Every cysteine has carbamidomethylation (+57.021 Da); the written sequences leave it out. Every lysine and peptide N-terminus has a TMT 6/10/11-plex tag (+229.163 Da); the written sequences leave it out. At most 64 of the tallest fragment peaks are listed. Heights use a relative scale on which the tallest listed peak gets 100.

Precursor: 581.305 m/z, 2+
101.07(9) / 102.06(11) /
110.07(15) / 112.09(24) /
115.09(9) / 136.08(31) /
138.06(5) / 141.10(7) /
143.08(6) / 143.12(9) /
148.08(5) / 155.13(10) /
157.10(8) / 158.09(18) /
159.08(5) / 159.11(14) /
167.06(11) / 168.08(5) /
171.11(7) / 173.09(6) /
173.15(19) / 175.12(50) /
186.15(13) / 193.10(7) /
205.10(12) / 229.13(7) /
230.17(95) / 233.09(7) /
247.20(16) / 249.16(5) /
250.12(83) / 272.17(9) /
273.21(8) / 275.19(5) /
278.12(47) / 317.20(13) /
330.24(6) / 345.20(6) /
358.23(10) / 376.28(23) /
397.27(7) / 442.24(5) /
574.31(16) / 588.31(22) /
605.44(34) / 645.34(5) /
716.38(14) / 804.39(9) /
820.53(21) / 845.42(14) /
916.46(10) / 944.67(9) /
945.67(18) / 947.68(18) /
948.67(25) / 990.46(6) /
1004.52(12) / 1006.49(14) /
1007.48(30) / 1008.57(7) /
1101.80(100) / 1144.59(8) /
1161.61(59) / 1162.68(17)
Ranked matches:
1. QTDAAEAAR [firm, 99%]
PTMs: only the fixed ones
Matched intensity: 35%
Backbone bonds with an ion: 7 of 8
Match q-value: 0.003
From protein: Aldo/keto reductase (H16_B2508, Q0JY84)
Taxon: Cupriavidus necator
Specificity: one end was not made by the enzyme
Order not fixed by the main ion series: T2-D3
Annotated peaks: 175.12 (y1); 317.20 (y3); 588.31 (y6); 804.39 (y8); 358.23 (b1); 574.31 (b3); 645.34 (b4); 716.38 (b5); 845.42 (b6); 916.46 (b7); 158.09 (y1-17); 229.13 (y2-17); 442.24 (b2-17); 330.24 (a1); 1161.61 (prec); 101.07 (immonium Q); 102.06 (immonium E); 112.09 (immonium R-17); 230.17 (intact tag)

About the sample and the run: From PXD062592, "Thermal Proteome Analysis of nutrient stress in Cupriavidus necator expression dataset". Material from Cupriavidus necator H16 was analysed. Sample conditions: strain: H16; material: cells. Protease: trypsin. Measured on Q Exactive. These are deconvoluted peaks, so an ion of higher charge, the precursor included, can appear at its 1+ m/z.